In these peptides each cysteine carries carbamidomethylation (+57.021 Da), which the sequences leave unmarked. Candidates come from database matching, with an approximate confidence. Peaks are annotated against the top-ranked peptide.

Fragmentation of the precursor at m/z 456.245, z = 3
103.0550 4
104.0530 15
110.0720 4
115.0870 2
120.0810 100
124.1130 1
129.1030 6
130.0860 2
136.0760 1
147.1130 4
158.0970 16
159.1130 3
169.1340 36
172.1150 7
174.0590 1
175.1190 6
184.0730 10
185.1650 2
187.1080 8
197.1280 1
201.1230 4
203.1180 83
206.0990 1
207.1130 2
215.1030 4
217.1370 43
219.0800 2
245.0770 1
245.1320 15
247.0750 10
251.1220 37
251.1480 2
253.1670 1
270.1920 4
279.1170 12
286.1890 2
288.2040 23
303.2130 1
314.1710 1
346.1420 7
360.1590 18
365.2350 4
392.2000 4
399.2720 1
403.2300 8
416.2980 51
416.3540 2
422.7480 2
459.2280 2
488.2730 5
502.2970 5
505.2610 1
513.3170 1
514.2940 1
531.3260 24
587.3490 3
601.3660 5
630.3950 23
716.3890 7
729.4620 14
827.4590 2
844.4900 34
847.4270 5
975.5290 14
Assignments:
104.05: imm M
120.08: imm F
129.10: y1-H2O
130.09: y1-NH3
147.11: y1
187.11: int. DV-CO
215.10: int. DV
217.14: int. ML-CO
219.08: int. MD-CO
245.13: int. ML
247.08: int. MD
251.12: a2
270.19: int. LR
279.12: b2
286.19: y2-NH3
303.21: y2
314.17: int. DVV
346.14: int. MDV
360.16: int. LMD
365.24: y6 2+
392.20: b3
399.27: y3-NH3
416.30: y3
422.75: y7 2+
459.23: int. LMDV
488.27: y8 2+
513.32: y4-H2O
514.29: y4-NH3
531.33: y4
630.40: y5
729.46: y6
827.46: y7-NH3
844.49: y7
975.53: y8
Leading candidate: FMLMDVVDLRK
Estimated probability: 99%
Molecular formula: C61H103N15O16S2 | Calculated mass: 1365.7149 Da | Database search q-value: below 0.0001 | Source protein: MIF4G domain-containing protein (NCU07868, U9WGE0) | Species: Neurospora crassa

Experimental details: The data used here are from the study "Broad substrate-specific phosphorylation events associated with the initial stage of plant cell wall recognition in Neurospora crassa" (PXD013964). Sample origin: Neurospora crassa. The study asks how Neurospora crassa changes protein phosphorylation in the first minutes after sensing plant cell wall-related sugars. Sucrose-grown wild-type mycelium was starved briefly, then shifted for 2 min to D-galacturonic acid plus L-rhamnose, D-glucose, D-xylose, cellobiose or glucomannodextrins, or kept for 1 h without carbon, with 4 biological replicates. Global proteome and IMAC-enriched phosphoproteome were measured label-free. Protease for the digest: trypsin. Mass spectrometer: Q Exactive.